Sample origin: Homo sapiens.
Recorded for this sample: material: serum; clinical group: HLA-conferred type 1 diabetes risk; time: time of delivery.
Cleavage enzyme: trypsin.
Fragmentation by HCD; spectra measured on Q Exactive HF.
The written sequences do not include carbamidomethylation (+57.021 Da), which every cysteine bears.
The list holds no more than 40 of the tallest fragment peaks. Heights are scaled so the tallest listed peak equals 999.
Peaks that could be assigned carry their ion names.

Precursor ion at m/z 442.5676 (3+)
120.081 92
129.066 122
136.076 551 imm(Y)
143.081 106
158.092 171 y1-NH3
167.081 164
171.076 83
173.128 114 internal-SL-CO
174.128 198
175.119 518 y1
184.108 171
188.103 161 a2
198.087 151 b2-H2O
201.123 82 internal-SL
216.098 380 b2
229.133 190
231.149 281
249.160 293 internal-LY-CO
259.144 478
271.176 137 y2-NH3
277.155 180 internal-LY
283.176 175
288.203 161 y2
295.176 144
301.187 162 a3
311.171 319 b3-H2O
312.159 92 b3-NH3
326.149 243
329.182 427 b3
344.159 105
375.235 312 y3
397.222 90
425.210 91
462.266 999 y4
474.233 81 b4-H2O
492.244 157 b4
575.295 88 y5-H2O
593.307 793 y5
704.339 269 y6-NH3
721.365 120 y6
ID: NTLYLQMSSLR
Assignment confidence: 99%
Mods: none
Elemental formula: C57H96N16O18S
Calculated monoisotopic mass: 1324.6809 Da
Mass error: +0.0 ppm
Intensity explained: 71%
Cleavages seen: 9 of 10
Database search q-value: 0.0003
Protein: Immunoglobulin heavy variable 3-64D (IGHV3-64D, A0A0J9YX35)
Organism: Homo sapiens
Order not shown by the fragments: N1-T2